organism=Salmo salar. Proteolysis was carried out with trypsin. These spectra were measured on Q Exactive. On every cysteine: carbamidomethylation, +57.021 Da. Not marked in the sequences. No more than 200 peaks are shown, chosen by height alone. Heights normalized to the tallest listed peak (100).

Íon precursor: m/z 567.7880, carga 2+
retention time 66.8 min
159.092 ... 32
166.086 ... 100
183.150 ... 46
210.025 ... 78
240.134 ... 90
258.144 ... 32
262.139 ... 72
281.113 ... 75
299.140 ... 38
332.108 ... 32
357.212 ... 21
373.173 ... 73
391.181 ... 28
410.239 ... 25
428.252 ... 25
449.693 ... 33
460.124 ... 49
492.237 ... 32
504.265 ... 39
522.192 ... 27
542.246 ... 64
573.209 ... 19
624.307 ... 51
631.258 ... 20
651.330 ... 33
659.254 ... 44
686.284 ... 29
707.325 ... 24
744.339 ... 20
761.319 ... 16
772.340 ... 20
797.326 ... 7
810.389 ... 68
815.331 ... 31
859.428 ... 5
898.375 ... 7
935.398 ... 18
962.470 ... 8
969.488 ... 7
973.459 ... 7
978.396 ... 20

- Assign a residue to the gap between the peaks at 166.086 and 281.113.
  Observed difference: 115.027. Matching residue: aspartate (D). Residue mass: 115.027.

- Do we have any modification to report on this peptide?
  No modifications to list.

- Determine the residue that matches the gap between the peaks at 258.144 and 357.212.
  A difference of 99.068 is observed; it matches valine (V), residue mass 99.068.

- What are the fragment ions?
  * 166.09 = y1
* 281.11 = y2
* 707.33 = y6
* 258.14 = b2
* 357.21 = b3
* 428.25 = b4
* 969.49 = b9
* 240.13 = b2-H2O
* 410.24 = b4-H2O
* 332.11 = int. SED
* 542.25 = int. PLSED

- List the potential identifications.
  1. EKVAPLSEDF	near certain

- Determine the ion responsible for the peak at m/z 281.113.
  m/z 281.113 is identified as y2, representing the last 2 residues (DF), charge 1+.

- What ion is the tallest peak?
  The ion observed at m/z 166.086 is y1. It represents the last residue (F), charge 1+.

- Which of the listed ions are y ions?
  y1, y2 and y6.